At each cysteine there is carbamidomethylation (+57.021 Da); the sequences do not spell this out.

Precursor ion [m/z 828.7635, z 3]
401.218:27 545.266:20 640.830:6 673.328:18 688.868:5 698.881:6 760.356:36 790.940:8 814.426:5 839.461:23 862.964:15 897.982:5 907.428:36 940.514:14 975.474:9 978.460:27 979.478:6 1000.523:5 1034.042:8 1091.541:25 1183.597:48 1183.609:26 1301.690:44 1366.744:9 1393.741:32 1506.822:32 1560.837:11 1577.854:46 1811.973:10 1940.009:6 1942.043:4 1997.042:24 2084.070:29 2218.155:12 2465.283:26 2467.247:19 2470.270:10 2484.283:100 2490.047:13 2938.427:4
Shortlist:
1) HTSSLK(+86.04)VTNEPILAFSQGSPER | 90%
Modified residues: hydroxyisobutyrylation on K6 | Calculated monoisotopic mass: 2483.2656 Da | Explained intensity: 80% | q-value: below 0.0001 | From protein: Delta-1-pyrroline-5-carboxylate dehydrogenase, mitochondrial (Aldh4a1, Q8CHT0) | Protein positions: 25-46 | Protein's organism: Mus musculus | Neutral mass: 2483.269 Da
Assigned peaks: parent 2484.283, b10 1183.597, b14 1577.854, y12 1301.690, y7 760.356, y8 907.428, b13 1506.822, b12 1393.741, b19 2084.070, y9 978.460, y3 401.218, y10 1091.541, b18 1997.042, b7 839.461, y5 545.266, y6 673.328, b15++ 862.964, b8 940.514, b14-NH3 1560.837, b16 1811.973, b19-NH3++ 1034.042, b11++ 640.830, b17 1940.009, b16-NH3++ 897.982, b12-NH3++ 688.868

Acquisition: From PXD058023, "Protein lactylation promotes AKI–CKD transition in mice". The biological material was derived from Mus musculus. Sample conditions: material: kidney. Protein digestion was performed with trypsin. Acquisition instrument: timsTOF Pro. Processing: isotope clusters collapsed and converted to charge 1; other peaks left as measured.